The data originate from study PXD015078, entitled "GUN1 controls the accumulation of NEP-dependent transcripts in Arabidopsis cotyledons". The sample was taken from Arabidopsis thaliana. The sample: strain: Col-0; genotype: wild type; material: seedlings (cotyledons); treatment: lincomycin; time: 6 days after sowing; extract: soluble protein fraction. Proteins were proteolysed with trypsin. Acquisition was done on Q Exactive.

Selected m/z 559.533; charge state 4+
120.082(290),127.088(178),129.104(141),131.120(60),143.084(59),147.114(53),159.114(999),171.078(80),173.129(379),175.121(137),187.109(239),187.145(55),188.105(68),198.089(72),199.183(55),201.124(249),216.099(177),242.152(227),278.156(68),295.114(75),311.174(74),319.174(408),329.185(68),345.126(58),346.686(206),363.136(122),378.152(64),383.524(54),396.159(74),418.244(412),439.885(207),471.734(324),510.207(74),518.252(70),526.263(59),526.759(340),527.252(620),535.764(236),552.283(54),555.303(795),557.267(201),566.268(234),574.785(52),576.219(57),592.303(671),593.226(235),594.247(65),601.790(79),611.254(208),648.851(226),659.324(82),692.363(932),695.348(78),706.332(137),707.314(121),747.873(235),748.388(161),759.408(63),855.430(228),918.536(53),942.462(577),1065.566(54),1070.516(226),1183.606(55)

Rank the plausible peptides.
NTM(ox)FTLQSLLQSYHHVSGR (confident)

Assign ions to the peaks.
- int(VS-CO), 159.114
- y6+, 692.363
- y5+, 555.303
- y10++, 592.303
- y9-NH3++, 527.252
- y8+, 942.462
- y4+, 418.244
- y3+, 319.174
- int(SL-CO), 173.129
- y9-H2O++, 526.759
- y8++, 471.734
- imm F, 120.082
- int(SL), 201.124
- int(VS), 187.109
- y9++, 535.764
- y7+, 855.430
- int(LQ), 242.152
- y11++, 648.851
- y9+, 1070.516
- b5+, 611.254
- y6++, 346.686
- b2+, 216.099
- b6-H2O+, 706.332
- y1+, 175.121
- b3+, 363.136
- b6-NH3+, 707.314
- int(M(ox)F), 295.114
- int(LQS-H2O), 311.174
- int(TM(ox)F), 396.159
- b4+, 510.207
- b2-H2O+, 198.089
- a2+, 188.105
- y5++, 278.156
- int(LQS), 329.185
- int(TM(ox)F-H2O), 378.152
- b3-H2O+, 345.126
- y10+, 1183.606

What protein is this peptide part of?
Protein ECERIFERUM 2 (CER2, Q39048), residues 59 to 77 (not unique: other genes encoding it, 1).

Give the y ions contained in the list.
y1, y3, y4, y5, y6, y7, y8, y9, y10 and y11.

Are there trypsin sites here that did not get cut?
Zero missed sites.